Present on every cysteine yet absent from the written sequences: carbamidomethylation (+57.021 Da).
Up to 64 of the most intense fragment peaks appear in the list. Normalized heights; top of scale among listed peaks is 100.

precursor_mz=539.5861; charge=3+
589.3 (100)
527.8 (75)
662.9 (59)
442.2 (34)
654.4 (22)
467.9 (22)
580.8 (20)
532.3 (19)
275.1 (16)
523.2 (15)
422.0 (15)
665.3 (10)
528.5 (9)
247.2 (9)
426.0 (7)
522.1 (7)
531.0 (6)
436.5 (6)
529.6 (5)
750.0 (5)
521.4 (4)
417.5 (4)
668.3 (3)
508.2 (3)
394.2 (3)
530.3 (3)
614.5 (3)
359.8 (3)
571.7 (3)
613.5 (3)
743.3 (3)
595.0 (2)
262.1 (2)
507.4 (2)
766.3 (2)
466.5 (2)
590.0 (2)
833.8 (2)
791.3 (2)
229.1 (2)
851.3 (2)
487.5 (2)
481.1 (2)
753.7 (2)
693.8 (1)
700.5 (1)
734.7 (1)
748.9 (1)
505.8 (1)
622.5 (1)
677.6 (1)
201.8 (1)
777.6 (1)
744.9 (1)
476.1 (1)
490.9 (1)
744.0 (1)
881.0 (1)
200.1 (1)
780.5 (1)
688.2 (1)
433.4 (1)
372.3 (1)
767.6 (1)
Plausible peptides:
1. EYFNETDETVNKK - secure
Monoisotopic mass: 1615.7366 Da | Mass error: -0.1 ppm | Share of listed intensity explained: 55% | Bonds covered: 6 of 12 | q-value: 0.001 | Stretches of unproven order: E1-Y2, F3-N4, T9-K13
Peak identities: y(5) = 589.3; y(11)++ = 662.9; y(11)+++ = 442.2; y(8)++ = 467.9; y(9)++ = 532.3; y(2) or b(2)-H2O = 275.1; y(9)-H2O++ = 523.2; b(3)-H2O = 422.0; b(5)-H2O = 665.3; y(7)++ = 417.5; y(6)++ = 359.8; b(6)-H2O = 766.3

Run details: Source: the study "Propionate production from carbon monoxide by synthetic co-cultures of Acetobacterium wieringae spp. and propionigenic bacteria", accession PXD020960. Organisms in this study: Acetobacterium wieringae and Anaerotignum neopropionicum DSM 3847. Sample details: strain: Acetobacterium wieringae strain JM + Anaerotignum neopropionicum DSM 3847; material: cell pellet; treatment: carbon monoxide with 20 mM acetate; medium: basal medium with 1 mM formate, 0.1 g/L yeast extract, 20 mM acetate, CO/N2/CO2 (50:30:20) headspace; time: day 15; extract: SDS lysate, in-gel trypsin digest; fraction: gel slice 3. Enzyme: trypsin. Tandem mass spectra were obtained on LTQ Orbitrap by means of CID fragmentation. The fragment scans are low resolution (about ±0.5 m/z).